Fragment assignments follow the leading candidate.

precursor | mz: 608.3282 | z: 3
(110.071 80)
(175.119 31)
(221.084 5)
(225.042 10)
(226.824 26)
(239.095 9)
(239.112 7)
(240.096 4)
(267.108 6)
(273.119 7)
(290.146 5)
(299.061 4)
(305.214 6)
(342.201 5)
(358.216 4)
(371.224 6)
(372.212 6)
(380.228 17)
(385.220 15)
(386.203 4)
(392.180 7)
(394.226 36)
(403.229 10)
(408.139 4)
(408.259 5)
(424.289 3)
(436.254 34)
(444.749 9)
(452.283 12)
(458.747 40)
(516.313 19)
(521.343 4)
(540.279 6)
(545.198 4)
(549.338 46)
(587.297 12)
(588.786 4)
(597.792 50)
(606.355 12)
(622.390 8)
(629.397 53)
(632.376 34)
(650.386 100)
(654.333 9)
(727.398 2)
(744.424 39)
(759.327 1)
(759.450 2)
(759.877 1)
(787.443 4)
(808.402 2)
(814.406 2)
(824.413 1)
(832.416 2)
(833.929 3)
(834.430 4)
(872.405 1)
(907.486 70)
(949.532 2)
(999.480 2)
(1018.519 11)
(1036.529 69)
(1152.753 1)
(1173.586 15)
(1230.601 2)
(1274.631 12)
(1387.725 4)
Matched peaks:
y1 +R 175.119
y2 +D 290.146
y3 +I 403.229
y4 +L 516.313
y5 +L 629.397
y6 +D 744.424
y7 +Y 907.486
y8 +E 1036.529
y9 +H 1173.586
y9++ 587.297
y10 +T 1274.631
y11 +L 1387.725
b1 +[TMTpro]-M 436.254
b2 +L 549.338
b3 +T 650.386
b4 +H 787.443
b4++ 394.226
b5++ +E 458.747
b6++ +Y 540.279
b7++ +D 597.792
b8++ +L 654.333
y2-NH3 273.119
y3-H2O 385.220
y3-NH3 386.203
y6-NH3 727.398
y8-H2O 1018.519
b3-H2O 632.376
b7-H2O++ 588.786
a1 408.259
a2 521.343
a3 622.390
a4 759.450
internal TH 239.112
internal HE 267.108
internal DLL 342.201
internal YDL 392.180
internal EYD 408.139
internal HEYD 545.198
immonium H 110.071
whole tag 305.214
Peptide: [TMTpro]-MLTHEYDLLIDR
Match confidence: 0.99
Other possibilities: n/a
Elemental formula: C75[13C]7H132N18[15N]2O24S; Cleavages seen: 11 of 11; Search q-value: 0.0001; From protein: Nicotinate-nucleotide adenylyltransferase (Bd2547, Q6MK64); Protein's organism: Bdellovibrio bacteriovorus; Precursor neutral mass: 1821.963 Da

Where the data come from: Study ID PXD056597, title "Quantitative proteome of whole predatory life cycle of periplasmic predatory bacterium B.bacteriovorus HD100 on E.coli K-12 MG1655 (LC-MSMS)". The sample was obtained from Bdellovibrio bacteriovorus HD100. Conditions of this sample: strain: HD100 and K-12 MG1655; material: cell pellet; genotype: wild type; medium: Ca/HEPES buffer. Proteins were cut into peptides with trypsin. Mass spectrometer used: Orbitrap Fusion Lumos.